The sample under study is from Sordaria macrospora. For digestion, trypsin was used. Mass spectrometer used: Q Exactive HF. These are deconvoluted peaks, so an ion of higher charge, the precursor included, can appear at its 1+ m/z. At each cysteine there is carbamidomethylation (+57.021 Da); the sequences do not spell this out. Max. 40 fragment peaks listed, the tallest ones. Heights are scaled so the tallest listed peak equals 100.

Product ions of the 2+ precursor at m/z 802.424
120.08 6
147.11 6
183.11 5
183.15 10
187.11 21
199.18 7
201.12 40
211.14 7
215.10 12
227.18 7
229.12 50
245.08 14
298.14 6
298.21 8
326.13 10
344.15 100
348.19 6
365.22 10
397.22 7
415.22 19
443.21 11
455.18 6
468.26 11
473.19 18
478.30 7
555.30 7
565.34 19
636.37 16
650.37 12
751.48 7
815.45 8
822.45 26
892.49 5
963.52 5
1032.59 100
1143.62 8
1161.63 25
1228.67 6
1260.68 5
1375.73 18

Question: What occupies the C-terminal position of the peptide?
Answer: The residue is lysine (K).

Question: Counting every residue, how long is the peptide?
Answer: 14 residues long.

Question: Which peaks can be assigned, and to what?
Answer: 344.15: b3 | 1032.59: y9 | 229.12: b2 | 201.12: a2 | 822.45: y7 | 1161.63: y10 | 187.11: int DV-CO | 565.34: y5 | 415.22: a4 | 473.19: int EDVE | 1375.73: y12 | 636.37: y6 | 245.08: int ED | 215.10: int DV | 443.21: b4 | 468.26: int PIWA | 365.22: y3 | 183.15: int PI-CO | 326.13: b3-H2O | 1143.62: y10-H2O | 478.30: y4 | 555.30: int PIWAS | 397.22: int PIW | 211.14: int PI | 120.08: immonium F | 147.11: y1 | 348.19: y3-NH3

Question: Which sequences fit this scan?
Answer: VEDVEPIWASLFAK (almost certain, 99%)